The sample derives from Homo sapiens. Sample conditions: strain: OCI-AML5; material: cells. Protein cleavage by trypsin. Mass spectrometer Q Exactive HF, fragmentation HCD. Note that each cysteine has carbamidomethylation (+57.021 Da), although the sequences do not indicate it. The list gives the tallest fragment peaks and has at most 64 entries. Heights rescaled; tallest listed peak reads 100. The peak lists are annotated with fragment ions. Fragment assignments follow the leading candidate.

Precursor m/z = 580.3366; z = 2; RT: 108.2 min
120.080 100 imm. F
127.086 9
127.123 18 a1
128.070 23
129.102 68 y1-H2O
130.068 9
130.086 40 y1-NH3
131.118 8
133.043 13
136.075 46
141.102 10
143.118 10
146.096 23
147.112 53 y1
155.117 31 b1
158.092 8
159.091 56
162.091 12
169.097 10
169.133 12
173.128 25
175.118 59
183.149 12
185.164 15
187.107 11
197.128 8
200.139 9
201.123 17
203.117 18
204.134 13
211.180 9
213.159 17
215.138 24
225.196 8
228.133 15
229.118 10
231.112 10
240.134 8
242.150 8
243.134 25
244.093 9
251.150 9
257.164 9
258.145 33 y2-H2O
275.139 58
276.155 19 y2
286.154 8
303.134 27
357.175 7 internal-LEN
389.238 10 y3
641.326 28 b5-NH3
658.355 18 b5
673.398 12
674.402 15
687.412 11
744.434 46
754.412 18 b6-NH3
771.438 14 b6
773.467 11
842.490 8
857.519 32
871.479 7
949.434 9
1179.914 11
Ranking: {"[+26.0157]-KFLENLLEK": "65%"}